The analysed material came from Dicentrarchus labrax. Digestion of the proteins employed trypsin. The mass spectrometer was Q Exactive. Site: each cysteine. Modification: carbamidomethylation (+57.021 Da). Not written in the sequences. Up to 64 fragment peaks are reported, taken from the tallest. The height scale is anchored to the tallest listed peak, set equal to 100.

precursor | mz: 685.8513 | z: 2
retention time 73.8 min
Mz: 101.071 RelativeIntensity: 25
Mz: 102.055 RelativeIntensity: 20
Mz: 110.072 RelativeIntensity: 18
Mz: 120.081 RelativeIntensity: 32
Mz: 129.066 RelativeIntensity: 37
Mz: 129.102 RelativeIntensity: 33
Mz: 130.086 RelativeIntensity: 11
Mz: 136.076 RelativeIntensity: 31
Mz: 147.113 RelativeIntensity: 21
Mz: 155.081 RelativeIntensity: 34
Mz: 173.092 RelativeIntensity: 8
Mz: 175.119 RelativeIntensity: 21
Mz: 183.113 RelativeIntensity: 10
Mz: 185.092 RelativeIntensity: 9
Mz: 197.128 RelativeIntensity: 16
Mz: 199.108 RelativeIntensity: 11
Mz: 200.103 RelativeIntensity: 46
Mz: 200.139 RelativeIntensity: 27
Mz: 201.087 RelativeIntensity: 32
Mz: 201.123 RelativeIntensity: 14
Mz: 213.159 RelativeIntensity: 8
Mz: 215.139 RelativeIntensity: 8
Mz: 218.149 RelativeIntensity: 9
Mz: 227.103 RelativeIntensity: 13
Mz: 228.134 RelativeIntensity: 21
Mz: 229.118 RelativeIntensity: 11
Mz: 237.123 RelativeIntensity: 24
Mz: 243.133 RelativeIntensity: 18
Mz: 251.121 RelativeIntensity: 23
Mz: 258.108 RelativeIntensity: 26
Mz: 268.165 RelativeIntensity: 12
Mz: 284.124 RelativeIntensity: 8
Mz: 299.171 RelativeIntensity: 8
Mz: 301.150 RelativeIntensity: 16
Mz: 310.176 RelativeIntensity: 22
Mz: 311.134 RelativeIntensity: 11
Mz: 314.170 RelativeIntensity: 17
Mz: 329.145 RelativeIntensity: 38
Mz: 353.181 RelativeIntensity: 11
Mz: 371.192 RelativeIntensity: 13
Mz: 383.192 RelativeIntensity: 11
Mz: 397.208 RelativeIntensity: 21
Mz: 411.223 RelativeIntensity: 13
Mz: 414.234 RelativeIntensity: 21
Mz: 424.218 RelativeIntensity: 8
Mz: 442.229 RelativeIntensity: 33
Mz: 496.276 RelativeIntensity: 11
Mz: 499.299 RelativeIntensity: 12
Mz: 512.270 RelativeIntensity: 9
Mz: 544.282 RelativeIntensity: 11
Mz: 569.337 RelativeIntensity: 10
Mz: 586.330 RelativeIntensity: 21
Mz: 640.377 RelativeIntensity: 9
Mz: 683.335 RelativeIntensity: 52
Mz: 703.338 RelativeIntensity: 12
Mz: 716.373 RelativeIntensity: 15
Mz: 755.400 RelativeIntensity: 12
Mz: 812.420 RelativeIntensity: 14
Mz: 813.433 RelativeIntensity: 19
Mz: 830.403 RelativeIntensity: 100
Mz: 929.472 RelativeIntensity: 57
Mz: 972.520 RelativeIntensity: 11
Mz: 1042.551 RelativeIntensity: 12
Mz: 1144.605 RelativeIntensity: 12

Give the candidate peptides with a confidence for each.
AGAELVFGNTTYK
Match confidence: near certain

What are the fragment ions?
830.403 = y7 | 929.472 = y8 | 683.335 = y6 | 200.103 = b3 | 329.145 = b4 | 129.066 = b2 | 442.229 = b5 | 129.102 = y1-H2O | 120.081 = imm(F) | 201.087 = AE internal | 136.076 = imm(Y) | 258.108 = GAE internal | 101.071 = a2 | 310.176 = y2 | 414.234 = a5 | 147.113 = y1 | 102.055 = imm(E) | 243.133 = EL internal | 314.170 = AEL internal | 301.150 = a4 | 371.192 = GAEL internal | 411.223 = y3 | 1042.551 = y9 | 311.134 = b4-H2O | 130.086 = y1-NH3 | 512.270 = y4 | 424.218 = b5-H2O | 173.092 = AE-CO internal | 213.159 = LV internal | 215.139 = EL-CO internal

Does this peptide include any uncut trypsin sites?
Missed cleavages: none.

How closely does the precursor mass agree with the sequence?
Calculation gives m/z 685.8512, hence an error of +0.2 ppm.

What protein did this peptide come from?
Extended synaptotagmin-1 (esyt1b, A0A8C4HT70), residues 1160 to 1172.

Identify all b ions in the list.
b2, b3, b4 and b5.